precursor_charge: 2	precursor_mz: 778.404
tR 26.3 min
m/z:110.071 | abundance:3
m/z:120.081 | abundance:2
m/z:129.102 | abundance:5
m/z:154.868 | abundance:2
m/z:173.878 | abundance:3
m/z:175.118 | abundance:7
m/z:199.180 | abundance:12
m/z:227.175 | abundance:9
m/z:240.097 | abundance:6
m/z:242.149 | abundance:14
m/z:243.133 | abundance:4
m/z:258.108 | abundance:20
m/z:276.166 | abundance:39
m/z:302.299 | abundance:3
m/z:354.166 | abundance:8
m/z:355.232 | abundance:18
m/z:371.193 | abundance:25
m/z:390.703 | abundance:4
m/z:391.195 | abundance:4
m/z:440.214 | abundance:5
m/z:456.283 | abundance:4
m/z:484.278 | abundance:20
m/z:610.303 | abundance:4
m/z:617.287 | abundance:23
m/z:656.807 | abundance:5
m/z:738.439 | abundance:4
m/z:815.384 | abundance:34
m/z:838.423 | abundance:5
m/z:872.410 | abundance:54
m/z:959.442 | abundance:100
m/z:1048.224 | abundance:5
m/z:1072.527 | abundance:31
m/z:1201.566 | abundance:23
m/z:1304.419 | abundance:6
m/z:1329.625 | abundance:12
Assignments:
175.118	y1
276.166	y2
391.195	y3
617.287	y5
815.384	y7
872.410	y8
959.442	y9
1072.527	y10
1201.566	y11
1329.625	y12
227.175	b2
355.232	b3
484.278	b4
656.807	y12-NH3++
199.180	a2
456.283	a4
240.097	int. QE-H2O
242.149	int. LQ
243.133	int. EL
258.108	int. QE
371.193	int. LQE
Leading candidate: ILQELSGPTPEDTR
Reliability: 0.99
Alternative assignments: none found
Modifications: none | Explained intensity: 89% | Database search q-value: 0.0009 | Source protein: 3-dehydroquinate synthase (HMP0721_1685, E6MHY0) | Position in protein: 103-116 | Species: Pseudoramibacter alactolyticus | Precursor neutral mass: 1554.793 Da | Order not shown by the fragments: P8-T9, P10-E11

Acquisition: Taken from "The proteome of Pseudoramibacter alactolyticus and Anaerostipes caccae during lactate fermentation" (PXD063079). Species listed for the study: Anaerostipes caccae and Pseudoramibacter alactolyticus. Sample conditions: material: cells; time: mid-exponential phase. Digestion enzyme: trypsin. Fragment spectra were generated by HCD and measured on Q Exactive.